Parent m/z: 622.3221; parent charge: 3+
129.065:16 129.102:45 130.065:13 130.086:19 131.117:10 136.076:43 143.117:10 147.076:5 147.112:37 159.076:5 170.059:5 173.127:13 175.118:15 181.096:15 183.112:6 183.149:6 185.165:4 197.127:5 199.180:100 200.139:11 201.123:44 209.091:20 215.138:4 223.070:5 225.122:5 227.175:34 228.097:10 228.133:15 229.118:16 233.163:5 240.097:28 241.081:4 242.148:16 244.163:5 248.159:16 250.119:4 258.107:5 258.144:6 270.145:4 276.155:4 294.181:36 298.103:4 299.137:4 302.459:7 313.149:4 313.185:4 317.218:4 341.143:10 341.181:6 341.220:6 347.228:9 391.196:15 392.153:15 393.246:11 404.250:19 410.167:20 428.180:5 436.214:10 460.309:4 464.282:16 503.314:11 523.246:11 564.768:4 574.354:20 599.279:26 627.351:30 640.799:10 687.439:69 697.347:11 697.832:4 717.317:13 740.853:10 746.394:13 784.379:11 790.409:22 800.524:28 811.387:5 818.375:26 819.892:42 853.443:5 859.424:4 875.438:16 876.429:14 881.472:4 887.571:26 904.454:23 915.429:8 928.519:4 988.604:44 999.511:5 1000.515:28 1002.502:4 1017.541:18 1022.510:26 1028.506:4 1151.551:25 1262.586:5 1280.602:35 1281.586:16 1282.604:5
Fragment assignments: 147.112 is y1 +K, 276.155 is y2 +E, 404.250 is y3 +K, 503.314 is y4 +V, 746.394 is y6 +NE, 875.438 is y7 +E, 1022.510 is y8 +F, 1151.551 is y9 +E, 1280.602 is y10 +E, 640.799 is y10²⁺, 697.347 is y11²⁺ +I, 740.853 is y12²⁺ +S, 784.379 is y13²⁺ +S, 819.892 is y14²⁺ +A, 876.429 is y15²⁺ +I, 227.175 is b2 +LI, 129.102 is y1-H2O, 130.086 is y1-NH3, 258.144 is y2-H2O, 1262.586 is y10-H2O, 811.387 is y14-NH3²⁺, 199.180 is a2
Sequence: LIASSIEEFENEVKEK [99%]
Modifications: none
Precursor error: -1.1 ppm
Share of listed intensity explained: 33%
Cleavages seen: 14 of 15
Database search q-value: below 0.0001
Observed mass: 1863.944 Da
Stretches of unproven order: N11-E12

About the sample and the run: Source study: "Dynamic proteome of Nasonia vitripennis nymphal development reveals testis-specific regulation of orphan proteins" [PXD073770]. The sample derives from Nasonia vitripennis. Proteolysis: trypsin. What were the spectra measured on? Q Exactive HF.